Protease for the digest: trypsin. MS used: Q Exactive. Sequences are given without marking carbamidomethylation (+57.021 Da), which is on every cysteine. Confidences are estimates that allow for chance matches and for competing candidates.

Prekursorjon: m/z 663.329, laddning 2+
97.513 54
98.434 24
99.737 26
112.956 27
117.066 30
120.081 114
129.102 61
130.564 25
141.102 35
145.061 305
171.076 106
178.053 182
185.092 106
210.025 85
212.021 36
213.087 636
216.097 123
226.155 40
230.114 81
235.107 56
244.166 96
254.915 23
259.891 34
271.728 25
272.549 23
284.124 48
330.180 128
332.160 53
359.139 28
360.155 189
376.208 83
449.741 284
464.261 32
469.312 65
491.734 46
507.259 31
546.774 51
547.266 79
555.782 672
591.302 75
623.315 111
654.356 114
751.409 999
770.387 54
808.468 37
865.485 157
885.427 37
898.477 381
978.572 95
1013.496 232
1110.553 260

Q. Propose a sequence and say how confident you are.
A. SGAPDFPSTYRK
Match confidence: confident, 99%

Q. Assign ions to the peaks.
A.
654.356  y5
751.409  y6
376.208  y6²⁺
898.477  y7
449.741  y7²⁺
1013.496  y8
507.259  y8²⁺
1110.553  y9
555.782  y9²⁺
591.302  y10²⁺
145.061  b2
216.097  b3
129.102  y1-H2O
546.774  y9-H2O²⁺
547.266  y9-NH3²⁺
117.066  a2
185.092  int PS
213.087  int PD
284.124  int APD
332.160  int FPS
360.155  int PDF
120.081  F immonium
Another precursor seems to contribute: FSILGTTHPKPK [z=2] - b2 235.107, y2 244.166, y4 469.312, y7 808.468, y8 865.485, y9 978.572